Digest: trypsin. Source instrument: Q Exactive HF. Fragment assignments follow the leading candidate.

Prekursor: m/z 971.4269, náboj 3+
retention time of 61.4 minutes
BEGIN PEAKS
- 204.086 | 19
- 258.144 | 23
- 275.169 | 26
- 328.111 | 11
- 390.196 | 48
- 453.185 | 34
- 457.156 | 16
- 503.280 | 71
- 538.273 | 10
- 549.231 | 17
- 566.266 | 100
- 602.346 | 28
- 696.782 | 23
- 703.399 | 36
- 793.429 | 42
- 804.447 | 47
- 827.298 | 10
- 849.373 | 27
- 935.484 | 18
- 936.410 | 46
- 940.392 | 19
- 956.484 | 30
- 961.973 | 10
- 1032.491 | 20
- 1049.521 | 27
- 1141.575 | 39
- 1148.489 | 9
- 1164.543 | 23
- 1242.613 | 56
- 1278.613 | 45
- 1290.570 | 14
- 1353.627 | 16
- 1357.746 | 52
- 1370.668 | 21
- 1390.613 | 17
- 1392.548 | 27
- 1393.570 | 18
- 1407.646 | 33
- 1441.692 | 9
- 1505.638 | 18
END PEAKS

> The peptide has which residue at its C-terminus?
Lysine, written K.

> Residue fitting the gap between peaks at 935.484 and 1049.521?
The spacing of 114.037 matches asparagine (N), whose residue mass is 114.043.

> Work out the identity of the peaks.
y_2 +QK 275.169
y_3 +D 390.196
y_4 +L 503.280
y_5 +V 602.346
y_6 +T 703.399
y_7 +T 804.447
y_8 +M 935.484
y_9 +N 1049.521
y_10 +D 1164.543
y_12 +EN 1407.646
b_4 453.185
b_5 +I 566.266
b_8 +PGE 849.373
b_9 +S 936.410
b_11 +PD 1148.489
b_13 +DE 1392.548
b_13²⁺ 696.782
b_14 +L 1505.638
y_2-NH3 258.144
y_9-NH3 1032.491
y_12-NH3 1390.613
y_23-NH3²⁺ 1290.570
b_5-NH3 549.231
a_5 538.273
internal PDD 328.111
internal PDDE 457.156

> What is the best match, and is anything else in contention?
{"NSNHIPGESPDDELENDNMTTVLDQK": "90%"}

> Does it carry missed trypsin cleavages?
No site was missed.

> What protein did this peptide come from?
RUN and FYVE domain-containing protein 2 (A0A7M7LQS8), residues 293 to 318; it is shared, with other genes numbering 5.

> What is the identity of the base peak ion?
Assignment for m/z 566.266: b_5, i.e. the first 5 residues (NSNHI), charge 1+.

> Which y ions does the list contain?
y2, y3, y4, y5, y6, y7, y8, y9, y10 and y12.